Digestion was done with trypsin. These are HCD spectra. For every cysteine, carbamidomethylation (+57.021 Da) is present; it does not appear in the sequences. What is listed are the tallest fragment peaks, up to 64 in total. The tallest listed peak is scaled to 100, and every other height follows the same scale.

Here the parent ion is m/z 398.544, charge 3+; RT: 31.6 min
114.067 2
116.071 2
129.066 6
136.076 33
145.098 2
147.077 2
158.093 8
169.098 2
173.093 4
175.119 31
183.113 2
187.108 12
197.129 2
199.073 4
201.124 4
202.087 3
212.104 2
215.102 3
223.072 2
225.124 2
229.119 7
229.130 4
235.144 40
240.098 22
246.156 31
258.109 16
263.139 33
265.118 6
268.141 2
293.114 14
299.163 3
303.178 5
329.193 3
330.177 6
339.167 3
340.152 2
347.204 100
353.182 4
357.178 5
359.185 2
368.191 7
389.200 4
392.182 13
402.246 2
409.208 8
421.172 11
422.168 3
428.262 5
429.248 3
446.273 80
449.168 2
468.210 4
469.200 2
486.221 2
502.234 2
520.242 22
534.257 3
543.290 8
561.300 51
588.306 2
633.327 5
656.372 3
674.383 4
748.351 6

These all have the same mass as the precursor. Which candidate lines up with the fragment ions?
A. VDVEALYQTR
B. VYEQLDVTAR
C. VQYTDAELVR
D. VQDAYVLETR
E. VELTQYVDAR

VYEQLDVTAR, option B. Match counts for b and y ions: 2 for A, 11 for B, 1 for C, 1 for D and 3 for E.

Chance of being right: 99%
Fragment annotation: {"y3": 347.20, "y4": 446.27, "y5": 561.30, "a2": 235.14, "imm Y": 136.08, "b2": 263.14, "y2": 246.16, "y1": 175.12, "b4": 520.24, "internal EQ-H2O": 240.10, "internal EQ": 258.11, "internal YE": 293.11, "b3": 392.18, "internal DV-CO": 187.11, "internal YEQ": 421.17, "y5-H2O": 543.29, "y1-NH3": 158.09, "internal LD": 229.12, "internal YE-CO": 265.12, "b6": 748.35, "y3-NH3": 330.18, "internal QLD": 357.18, "y4-H2O": 428.26, "b5": 633.33, "y2-NH3": 229.13, "y6": 674.38, "internal VT": 201.12, "internal TA": 173.09, "y4-NH3": 429.25, "internal DV": 215.10, "y3-H2O": 329.19, "internal YEQL": 534.26, "y6-H2O": 656.37, "internal EQLD": 486.22, "internal TA-CO": 145.10, "b4-H2O": 502.23, "internal VT-H2O": 183.11}